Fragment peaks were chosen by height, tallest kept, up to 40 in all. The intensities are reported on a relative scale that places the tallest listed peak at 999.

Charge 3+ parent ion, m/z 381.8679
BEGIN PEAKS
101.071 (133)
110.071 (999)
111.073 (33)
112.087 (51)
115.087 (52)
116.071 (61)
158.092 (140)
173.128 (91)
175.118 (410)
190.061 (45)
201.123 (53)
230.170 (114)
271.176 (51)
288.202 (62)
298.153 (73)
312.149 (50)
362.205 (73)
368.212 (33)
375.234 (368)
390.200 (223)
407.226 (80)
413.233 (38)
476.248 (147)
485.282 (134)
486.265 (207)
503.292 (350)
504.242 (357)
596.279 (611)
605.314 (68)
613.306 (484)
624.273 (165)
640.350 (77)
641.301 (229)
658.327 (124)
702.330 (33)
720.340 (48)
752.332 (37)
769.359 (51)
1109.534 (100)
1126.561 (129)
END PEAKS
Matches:
#1 (+229.16)-C(+57.02)NHQSLR: 0.99
Theoretical neutral mass: 1142.5818 Da | Precursor mass error: +0.1 ppm | Cleavages seen: 6 of 6 | Protein: Cell adhesion molecule-related/down-regulated by oncogenes (V9GVF2) | Location: 69-75 | Species: Nematostella vectensis | Order not shown by the fragments: none
Annotation:
BEGIN PEAKS
101.071 (133) imm. Q
110.071 (999) imm. H
111.073 (33) imm. H iso1
112.087 (51) imm. R-NH3
115.087 (52) none
116.071 (61) none
158.092 (140) y1-NH3
173.128 (91) internal SL-CO
175.118 (410) y1
190.061 (45) none
201.123 (53) internal SL
230.170 (114) intact tag
271.176 (51) y2-NH3
288.202 (62) y2
298.153 (73) none
312.149 (50) b3-H2O++
362.205 (73) a1
368.212 (33) none
375.234 (368) y3
390.200 (223) b1
407.226 (80) none
413.233 (38) none
476.248 (147) a2
485.282 (134) y4-H2O
486.265 (207) y4-NH3
503.292 (350) y4
504.242 (357) b2
596.279 (611) none
605.314 (68) none
613.306 (484) a3
624.273 (165) b3-NH3
640.350 (77) y5
641.301 (229) b3
658.327 (124) none
702.330 (33) none
720.340 (48) none
752.332 (37) b4-NH3
769.359 (51) b4
1109.534 (100) none
1126.561 (129) none
END PEAKS

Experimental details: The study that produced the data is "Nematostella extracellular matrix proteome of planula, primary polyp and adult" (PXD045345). Sample organism: Nematostella vectensis. Conditions of this sample: material: decellularized mesoglea (extracellular matrix). Cleavage enzyme: trypsin. Spectra from Q Exactive.